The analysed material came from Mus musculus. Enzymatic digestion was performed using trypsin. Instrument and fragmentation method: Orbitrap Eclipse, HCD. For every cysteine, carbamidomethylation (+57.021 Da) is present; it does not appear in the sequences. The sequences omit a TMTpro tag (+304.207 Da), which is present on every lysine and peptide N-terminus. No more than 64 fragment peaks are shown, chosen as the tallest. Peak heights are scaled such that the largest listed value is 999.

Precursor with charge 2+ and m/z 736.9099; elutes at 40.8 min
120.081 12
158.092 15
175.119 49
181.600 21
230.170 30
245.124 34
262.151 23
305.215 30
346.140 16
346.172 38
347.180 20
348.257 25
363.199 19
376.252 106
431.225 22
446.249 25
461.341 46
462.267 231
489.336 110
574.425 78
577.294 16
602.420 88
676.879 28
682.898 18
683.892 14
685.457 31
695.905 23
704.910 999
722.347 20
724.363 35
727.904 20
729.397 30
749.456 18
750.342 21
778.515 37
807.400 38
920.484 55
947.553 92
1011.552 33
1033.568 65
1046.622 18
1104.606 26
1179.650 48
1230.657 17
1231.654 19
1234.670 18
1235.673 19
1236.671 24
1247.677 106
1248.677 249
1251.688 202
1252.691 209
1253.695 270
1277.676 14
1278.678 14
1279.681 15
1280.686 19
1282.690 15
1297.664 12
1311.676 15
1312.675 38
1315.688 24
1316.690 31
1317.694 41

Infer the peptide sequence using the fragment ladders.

The precursor is at m/z 736.9099, its charge is 2+, and its neutral mass is 1471.805 Da.

y ions: C-terminus first, starting mass water plus a proton (19.018):
y1 175.119: +156.101 = R
y2 262.151: +87.032 = S
y3 363.199: +101.048 = T
y4 462.267: +99.068 = V
y5 577.294: +115.027 = D
y6 724.363: +147.069 = F
Mass difference, last y ion to MH+: 748.45 = a gap (residues unknown)

b-ion series, N-terminus onward, starting at 1.007 (a proton):
b1 376.252: +375.245 = A with the terminal +304.21
b2 489.336: +113.084 = L/I
b3 602.420: +113.084 = L/I
b4 749.456: +147.036 = M(+15.99)
b6 1011.552: +262.096 = a gap (could be D + F, or M + M, in either order)

Matched peptide: AIIM[Oxidation]FDVTSR. Calculated mass: 1471.803 Da. The mass differences alone cannot distinguish L from I.

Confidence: 99%
Peak identities: 175.119: y(1), 262.151: y(2), 363.199: y(3), 462.267: y(4), 577.294: y(5), 724.363: y(6), 376.252: b(1), 489.336: b(2), 602.420: b(3), 749.456: b(4), 1011.552: b(6), 158.092: y(1)-NH3, 245.124: y(2)-NH3, 346.172: y(3)-NH3, 807.400: y(7)-CH4SO, 920.484: y(8)-CH4SO, 1033.568: y(9)-CH4SO, 685.457: b(4)-CH4SO, 947.553: b(6)-CH4SO, 1046.622: b(7)-CH4SO, 1280.686: b(9)-H2O, 348.257: a(1), 461.341: a(2), 574.425: a(3), 704.910: p-CH4SO++, 727.904: p-H2O++, 120.081: F immonium, 305.215: tag ion